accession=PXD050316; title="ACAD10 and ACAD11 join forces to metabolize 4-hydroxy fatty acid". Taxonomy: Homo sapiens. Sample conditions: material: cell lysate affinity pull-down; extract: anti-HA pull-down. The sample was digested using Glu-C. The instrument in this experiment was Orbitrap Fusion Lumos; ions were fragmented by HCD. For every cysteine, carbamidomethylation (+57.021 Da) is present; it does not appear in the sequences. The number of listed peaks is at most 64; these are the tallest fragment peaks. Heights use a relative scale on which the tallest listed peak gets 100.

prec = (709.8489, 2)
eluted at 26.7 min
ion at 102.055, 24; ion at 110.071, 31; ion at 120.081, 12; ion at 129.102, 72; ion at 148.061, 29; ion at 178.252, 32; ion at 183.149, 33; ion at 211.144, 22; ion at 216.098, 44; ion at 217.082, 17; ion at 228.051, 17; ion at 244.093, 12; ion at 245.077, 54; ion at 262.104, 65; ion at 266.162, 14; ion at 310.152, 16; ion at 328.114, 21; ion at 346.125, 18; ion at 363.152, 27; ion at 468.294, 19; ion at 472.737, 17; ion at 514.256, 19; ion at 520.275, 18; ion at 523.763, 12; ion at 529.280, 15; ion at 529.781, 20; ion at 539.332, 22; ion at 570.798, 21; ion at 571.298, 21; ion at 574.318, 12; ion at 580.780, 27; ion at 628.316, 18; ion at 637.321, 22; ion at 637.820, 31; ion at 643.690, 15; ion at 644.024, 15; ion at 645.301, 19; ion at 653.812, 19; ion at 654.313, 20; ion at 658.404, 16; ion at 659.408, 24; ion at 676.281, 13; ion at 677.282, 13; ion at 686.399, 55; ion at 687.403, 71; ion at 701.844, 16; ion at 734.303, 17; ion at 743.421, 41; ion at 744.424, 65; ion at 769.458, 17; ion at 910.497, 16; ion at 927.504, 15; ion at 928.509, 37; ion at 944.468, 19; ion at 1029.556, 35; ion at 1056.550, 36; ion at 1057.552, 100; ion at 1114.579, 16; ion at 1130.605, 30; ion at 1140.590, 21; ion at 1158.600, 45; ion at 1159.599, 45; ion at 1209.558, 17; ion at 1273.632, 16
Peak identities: 102.055 [imm E], 120.081 [imm F], 148.061 [y1+], 183.149 [a2+], 211.144 [b2+], 244.093 [y2-H2O+], 245.077 [y2-NH3+], 262.104 [y2+], 346.125 [y3-NH3+], 363.152 [y3+], 468.294 [b4+], 539.332 [b5+], 658.404 [a6+], 676.281 [y6+], 686.399 [b6+], 743.421 [b7+], 927.504 [b9+], 1056.550 [b10+]
Leading candidate: LPTRAFGPSETNE
Conf.: very strong
PTMs: none | Formula: C61H95N17O22 | Error: -0.4 ppm | Matched intensity: 30% | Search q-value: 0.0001 | Source protein: Protein SON (SON, P18583) | Position in protein: 169-181 | Organism: Homo sapiens | Neutral mass: 1417.683 Da